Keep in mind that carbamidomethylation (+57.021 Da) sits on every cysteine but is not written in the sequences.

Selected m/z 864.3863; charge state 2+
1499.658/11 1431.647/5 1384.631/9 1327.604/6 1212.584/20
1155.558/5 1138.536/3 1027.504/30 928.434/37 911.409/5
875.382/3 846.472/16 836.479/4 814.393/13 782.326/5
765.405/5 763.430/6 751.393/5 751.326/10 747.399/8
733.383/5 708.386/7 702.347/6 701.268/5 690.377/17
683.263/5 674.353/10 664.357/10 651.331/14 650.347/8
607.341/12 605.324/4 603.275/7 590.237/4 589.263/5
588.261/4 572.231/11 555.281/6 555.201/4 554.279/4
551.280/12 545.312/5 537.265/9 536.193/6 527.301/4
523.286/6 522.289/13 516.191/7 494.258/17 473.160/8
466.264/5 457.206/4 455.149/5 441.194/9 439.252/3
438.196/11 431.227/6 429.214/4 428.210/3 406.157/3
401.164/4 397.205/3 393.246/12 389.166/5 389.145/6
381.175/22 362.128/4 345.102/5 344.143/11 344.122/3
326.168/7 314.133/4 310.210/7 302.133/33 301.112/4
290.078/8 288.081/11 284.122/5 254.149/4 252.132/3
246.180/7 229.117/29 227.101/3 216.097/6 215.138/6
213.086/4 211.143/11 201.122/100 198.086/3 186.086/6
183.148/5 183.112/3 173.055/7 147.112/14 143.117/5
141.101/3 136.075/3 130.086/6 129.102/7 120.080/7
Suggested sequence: DIDGDGQVNYEEFVK
Estimated probability: 99%
Mods: none
Chemical formula: C75H110N18O29
Theoretical neutral mass: 1726.7686 Da
Share of listed intensity explained: 49%
Cleavages seen: 13 of 14
Termini: one end was not made by the enzyme
Residues whose order the peaks leave open: D1-I2
Annotated peaks:
- y_1, 147.112
- y_2, 246.180
- y_3, 393.246
- y_4, 522.289
- y_5, 651.331
- y_6, 814.393
- y_7, 928.434
- y_8, 1027.504
- y_9, 1155.558
- y_10, 1212.584
- y_11, 1327.604
- y_12, 1384.631
- y_13, 1499.658
- b_2, 229.117
- b_3, 344.143
- b_4, 401.164
- b_5, 516.191
- b_7, 701.268
- y_1-H2O, 129.102
- y_1-NH3, 130.086
- y_7-NH3, 911.409
- y_9-NH3, 1138.536
- b_6-H2O, 555.201
- b_7-H2O, 683.263
- b_8-H2O, 782.326
- a_2, 201.122
- int(DG), 173.055
- int(GQ), 186.086
- int(DGD), 288.081
- int(DGQ), 301.112
- int(DGDG), 345.102
- int(EEF), 406.157
- int(NYEE), 536.193
- F immonium, 120.080
- Y immonium, 136.075

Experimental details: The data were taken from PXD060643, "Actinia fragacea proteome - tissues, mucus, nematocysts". Biological source: Actinia fragacea. Experimental condition: extract: SDT buffer protein extract, trypsin digest. Protease for the digest: trypsin. The instrument was Q Exactive HF, and the fragmentation method was HCD.